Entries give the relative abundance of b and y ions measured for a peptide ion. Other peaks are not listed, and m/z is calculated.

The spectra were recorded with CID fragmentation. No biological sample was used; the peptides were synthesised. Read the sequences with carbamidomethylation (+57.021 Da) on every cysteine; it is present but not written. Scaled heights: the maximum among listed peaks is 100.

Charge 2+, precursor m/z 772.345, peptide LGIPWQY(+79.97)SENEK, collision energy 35
284.197 / 1 (b3)
390.198 / 2 (y3)
582.224 / 1 (y8(2+))
606.273 / 2 (y5)
630.750 / 100 (y9(2+))
687.292 / 7 (y10(2+))
695.388 / 2 (b6)
715.803 / 3 (y11(2+))
849.303 / 4 (y6)
938.417 / 1 (b7)
977.361 / 2 (y7)
1163.441 / 2 (y8)
1260.493 / 6 (y9)
1397.577 / 1 (b11)

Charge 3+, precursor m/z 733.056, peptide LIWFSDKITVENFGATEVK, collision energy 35
227.175 / 5 (b2)
246.181 / 3 (y2)
375.224 / 4 (y3)
376.203 / 3 (y7(2+))
413.255 / 6 (b3)
433.224 / 4 (y8(2+))
476.271 / 12 (y4)
497.746 / 3 (y9(2+))
502.284 / 2 (b8(2+))
547.309 / 14 (y5)
552.808 / 10 (b9(2+))
560.323 / 7 (b4)
597.804 / 5 (y11(2+))
602.342 / 8 (b10(2+))
604.330 / 59 (y6)
647.355 / 4 (b5)
654.346 / 3 (y12(2+))
666.864 / 8 (b11(2+))
718.393 / 4 (y13(2+))
723.885 / 7 (b12(2+))
751.398 / 19 (y7)
762.382 / 4 (b6)
775.907 / 7 (y14(2+))
797.419 / 38 (b13(2+))
819.423 / 21 (y15(2+))
825.930 / 3 (b14(2+))
861.448 / 7 (b15(2+))
865.441 / 23 (y8)
890.477 / 7 (b7)
892.957 / 14 (y16(2+))
911.972 / 3 (b16(2+))
976.494 / 11 (b17(2+))
985.997 / 100 (y17(2+))
994.484 / 16 (y9)
1003.561 / 9 (b8)
1026.028 / 16 (b18(2+))
1042.539 / 1 (y18(2+))
1093.552 / 5 (y10)
1104.609 / 7 (b9)
1194.600 / 2 (y11)
1203.677 / 8 (b10)
1332.720 / 3 (b11)

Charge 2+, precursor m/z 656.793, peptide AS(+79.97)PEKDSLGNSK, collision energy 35
234.145 / 2 (y2)
348.188 / 2 (y3)
405.209 / 7 (y4)
424.727 / 1 (y8(2+))
465.138 / 2 (b4)
518.293 / 3 (y5)
537.775 / 100 (y10(2+))
583.740 / 1 (b11(2+))
593.233 / 4 (b5)
605.325 / 15 (y6)
621.274 / 2 (y11(2+))
708.260 / 4 (b6)
720.352 / 13 (y7)
848.447 / 7 (y8)
908.376 / 1 (b8)
965.398 / 1 (b9)
977.490 / 1 (y9)
1074.543 / 3 (y10)
1079.441 / 2 (b10)
1166.473 / 1 (b11)

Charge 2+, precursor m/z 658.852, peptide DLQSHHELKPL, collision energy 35
229.118 / 51 (b2)
357.177 / 11 (b3)
424.188 / 2 (b7(2+))
437.251 / 1 (y7(2+))
444.209 / 2 (b4)
470.334 / 10 (y4)
480.767 / 7 (y8(2+))
544.778 / 53 (b9(2+))
581.268 / 8 (b5)
593.304 / 31 (b10(2+))
599.376 / 6 (y5)
601.338 / 29 (y10(2+))
718.327 / 10 (b6)
736.435 / 11 (y6)
847.369 / 26 (b7)
873.494 / 6 (y7)
960.526 / 58 (y8)
1088.585 / 100 (y9)

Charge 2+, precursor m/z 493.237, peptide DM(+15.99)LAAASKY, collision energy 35
182.081 / 92 (y1)
263.070 / 64 (b2)
310.176 / 25 (y2)
362.205 / 3 (y7(2+))
376.154 / 61 (b3)
397.208 / 49 (y3)
402.700 / 52 (b8(2+))
435.723 / 10 (y8(2+))
447.191 / 57 (b4)
468.245 / 56 (y4)
518.228 / 34 (b5)
539.282 / 95 (y5)
589.265 / 43 (b6)
610.320 / 95 (y6)
676.297 / 50 (b7)
723.404 / 100 (y7)
804.392 / 90 (b8)

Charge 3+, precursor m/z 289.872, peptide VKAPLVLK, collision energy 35
130.602 / 3 (y2(2+))
147.113 / 4 (y1)
180.136 / 16 (y3(2+))
198.634 / 3 (b4(2+))
228.171 / 3 (b2)
255.176 / 48 (b5(2+))
260.197 / 56 (y2)
304.710 / 26 (b6(2+))
320.723 / 9 (y6(2+))
359.265 / 100 (y3)
361.252 / 4 (b7(2+))
384.771 / 27 (y7(2+))
396.261 / 9 (b4)
472.349 / 4 (y4)
509.345 / 10 (b5)

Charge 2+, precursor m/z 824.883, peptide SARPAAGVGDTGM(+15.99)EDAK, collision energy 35
315.178 / 11 (b3)
710.394 / 21 (b8)
751.831 / 5 (b16(2+))
767.416 / 58 (b9)
882.443 / 100 (b10)
939.372 / 11 (y9)
983.490 / 11 (b11)
1095.462 / 5 (y11)
1316.590 / 11 (b14)
1334.589 / 16 (y14)
1431.617 / 47 (b15)
1502.654 / 11 (b16)

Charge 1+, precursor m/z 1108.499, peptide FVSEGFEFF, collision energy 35
334.176 / 2 (b3)
442.197 / 2 (y3)
463.219 / 6 (b4)
520.240 / 3 (b5)
589.266 / 4 (y4)
646.287 / 6 (y5)
667.309 / 12 (b6)
775.330 / 16 (y6)
796.351 / 51 (b7)
862.362 / 48 (y7)
943.420 / 100 (b8)
961.430 / 3 (y8)

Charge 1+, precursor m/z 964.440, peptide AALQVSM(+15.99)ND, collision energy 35
384.224 / 9 (b4)
395.123 / 14 (y3)
482.155 / 45 (y4)
483.293 / 100 (b5)
570.325 / 40 (b6)
581.224 / 85 (y5)
709.282 / 60 (y6)
717.360 / 86 (b7)
822.366 / 67 (y7)
831.403 / 89 (b8)
893.403 / 5 (y8)

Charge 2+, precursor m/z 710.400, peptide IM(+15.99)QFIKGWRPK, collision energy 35
244.166 / 11 (y2)
389.185 / 11 (b3)
400.267 / 22 (y3)
516.311 / 11 (y8(2+))
536.254 / 22 (b4)
580.340 / 33 (y9(2+))
586.346 / 22 (y4)
588.821 / 44 (b9(2+))
637.347 / 22 (b10(2+))
643.367 / 100 (y5)
649.338 / 33 (b5)
653.858 / 22 (y10(2+))
771.462 / 56 (y6)
884.547 / 33 (y7)
1031.615 / 22 (y8)
1159.673 / 22 (y9)
1176.635 / 22 (b9)

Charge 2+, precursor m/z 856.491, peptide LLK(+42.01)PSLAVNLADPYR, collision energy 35
397.281 / 32 (b3)
435.235 / 16 (y3)
550.262 / 11 (y4)
581.366 / 1 (b5)
621.299 / 5 (y5)
658.354 / 4 (y12(2+))
694.450 / 5 (b6)
734.383 / 4 (y6)
743.407 / 34 (y13(2+))
765.487 / 4 (b7)
848.426 / 8 (y7)
864.555 / 2 (b8)
947.495 / 9 (y8)
978.598 / 1 (b9)
1018.532 / 13 (y9)
1091.682 / 3 (b10)
1131.616 / 3 (y10)
1162.719 / 8 (b11)
1218.648 / 2 (y11)
1277.746 / 9 (b12)
1315.700 / 100 (y12)
1485.806 / 1 (y13)

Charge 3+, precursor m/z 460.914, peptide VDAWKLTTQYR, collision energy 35
169.595 / 7 (y2(2+))
175.119 / 3 (y1)
215.103 / 21 (b2)
284.148 / 2 (y4(2+))
286.140 / 4 (b3)
334.672 / 2 (y5(2+))
338.182 / 3 (y2)
407.727 / 2 (b7(2+))
455.261 / 6 (y7(2+))
466.241 / 3 (y3)
472.219 / 1 (b4)
548.301 / 18 (y8(2+))
567.289 / 7 (y4)
583.819 / 100 (y9(2+))
600.314 / 1 (b5)
641.333 / 76 (y10(2+))
668.336 / 4 (y5)
781.420 / 3 (y6)

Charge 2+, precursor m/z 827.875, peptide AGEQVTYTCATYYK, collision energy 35
258.108 / 4 (b3)
310.176 / 5 (y2)
386.167 / 7 (b4)
473.239 / 12 (y3)
485.235 / 18 (b5)
574.287 / 10 (y4)
586.283 / 11 (b6)
645.324 / 7 (y5)
699.324 / 6 (y11(2+))
749.346 / 15 (b7)
763.845 / 1 (y12(2+))
805.355 / 23 (y6)
850.394 / 5 (b8)
906.403 / 54 (y7)
1010.425 / 2 (b9)
1069.466 / 46 (y8)
1081.462 / 5 (b10)
1170.514 / 100 (y9)
1182.510 / 7 (b11)
1269.582 / 20 (y10)
1345.573 / 3 (b12)
1397.641 / 2 (y11)
1508.636 / 4 (b13)

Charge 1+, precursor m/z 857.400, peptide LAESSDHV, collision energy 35
255.145 / 12 (y2)
370.172 / 9 (y3)
401.203 / 1 (b4)
457.204 / 5 (y4)
488.235 / 1 (b5)
544.236 / 39 (y5)
603.262 / 10 (b6)
673.279 / 16 (y6)
740.321 / 100 (b7)
744.316 / 7 (y7)